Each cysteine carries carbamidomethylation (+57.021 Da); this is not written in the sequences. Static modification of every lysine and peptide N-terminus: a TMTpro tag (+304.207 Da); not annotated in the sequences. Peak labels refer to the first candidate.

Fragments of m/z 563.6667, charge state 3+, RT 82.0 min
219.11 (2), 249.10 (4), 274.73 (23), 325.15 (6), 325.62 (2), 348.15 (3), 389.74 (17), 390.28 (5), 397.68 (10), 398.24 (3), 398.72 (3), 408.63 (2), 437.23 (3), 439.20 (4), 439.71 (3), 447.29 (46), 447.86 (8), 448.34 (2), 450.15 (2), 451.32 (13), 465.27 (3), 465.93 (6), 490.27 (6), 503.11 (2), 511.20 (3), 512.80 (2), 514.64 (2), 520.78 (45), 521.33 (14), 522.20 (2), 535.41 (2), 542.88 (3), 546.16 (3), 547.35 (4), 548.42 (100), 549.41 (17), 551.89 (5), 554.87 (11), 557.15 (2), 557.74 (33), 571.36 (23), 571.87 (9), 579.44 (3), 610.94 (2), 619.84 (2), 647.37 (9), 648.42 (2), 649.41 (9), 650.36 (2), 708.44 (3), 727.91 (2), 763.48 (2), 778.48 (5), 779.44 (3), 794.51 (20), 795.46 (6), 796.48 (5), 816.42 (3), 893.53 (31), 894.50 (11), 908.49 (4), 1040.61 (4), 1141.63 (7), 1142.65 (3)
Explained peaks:
451.32	y1+
548.42	y2+
649.41	y3+
647.37	b3+
794.51	b4+
397.68	b4++
893.53	b5+
447.29	b5++
1040.61	b6+
520.78	b6++
619.84	b8++
778.48	y4-H2O+
389.74	y4-H2O++
274.73	y2++ or b2++
571.36	y7++ or b7++
557.74	prec-H2O+++
549.41	y2+ iso1
648.42	b3+ iso1
650.36	y3+ iso1
795.46	b4+ iso1
894.50	b5+ iso1
Peptide: NEVFVFTPK
How sure: 99%
Modified residues: only the fixed ones | Precursor mass error: -0.7 ppm

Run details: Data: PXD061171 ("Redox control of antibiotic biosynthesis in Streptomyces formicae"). Organism of origin: Streptomyces formicae. Experimental condition: material: whole-cell biomass; medium: SFM agar; time: 5 days growth. Digestion of the proteins employed trypsin. Precursors were fragmented using CID; instrument: Orbitrap Eclipse. Expect fragment mass errors of up to 0.5 m/z.